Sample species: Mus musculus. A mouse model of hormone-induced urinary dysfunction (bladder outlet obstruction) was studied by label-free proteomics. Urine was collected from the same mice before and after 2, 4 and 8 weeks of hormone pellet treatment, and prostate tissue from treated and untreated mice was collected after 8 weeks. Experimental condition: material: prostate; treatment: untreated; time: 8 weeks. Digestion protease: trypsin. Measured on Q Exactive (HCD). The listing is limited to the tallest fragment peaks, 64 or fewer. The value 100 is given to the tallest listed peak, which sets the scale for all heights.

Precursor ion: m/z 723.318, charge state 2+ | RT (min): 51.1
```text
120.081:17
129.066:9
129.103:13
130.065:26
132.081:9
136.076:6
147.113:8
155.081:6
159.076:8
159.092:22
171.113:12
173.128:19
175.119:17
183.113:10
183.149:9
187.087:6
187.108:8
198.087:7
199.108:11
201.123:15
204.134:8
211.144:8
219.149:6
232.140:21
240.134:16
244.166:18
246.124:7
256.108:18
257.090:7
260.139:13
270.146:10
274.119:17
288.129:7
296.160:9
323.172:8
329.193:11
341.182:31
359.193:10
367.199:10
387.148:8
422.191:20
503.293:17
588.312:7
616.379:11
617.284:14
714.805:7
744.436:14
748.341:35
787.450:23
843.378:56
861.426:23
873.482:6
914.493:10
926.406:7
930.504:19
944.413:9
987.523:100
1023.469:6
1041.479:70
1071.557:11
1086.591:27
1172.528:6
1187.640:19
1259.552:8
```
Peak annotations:
* 159.092 = imm W
* 175.119 = y1
* 232.140 = y2
* 246.124 = a2
* 256.108 = b2-H2O
* 274.119 = b2
* 296.160 = internal PTP
* 329.193 = y3
* 387.148 = b3-H2O
* 422.191 = y7++
* 617.284 = y5
* 714.805 = precursor-NH3++
* 843.378 = y7
* 1023.469 = y9-H2O
* 1041.479 = y9
* 1172.528 = y10
* 1259.552 = y11
Suggested sequence: WSMPTPEC[+57.0215]QPGR
Confidence: very high, 99%
Chemical formula: C61H92N18O19S2
Monoisotopic mass: 1444.6228 Da
Explained intensity: 32%
Backbone bonds with an ion: 8 of 11
Organism: Mus musculus
Order not fixed by the main ion series: P4-T5, P6-E7, C8-Q9
Probably co-isolated: ASVTVGGEQISAIGR (2+, m/z 722.89): b2 159.076, b4 359.193, y5 503.293, y6 616.379, y7 744.436, y8 873.482, y9 930.504, y10 987.523, y11 1086.591, y12 1187.640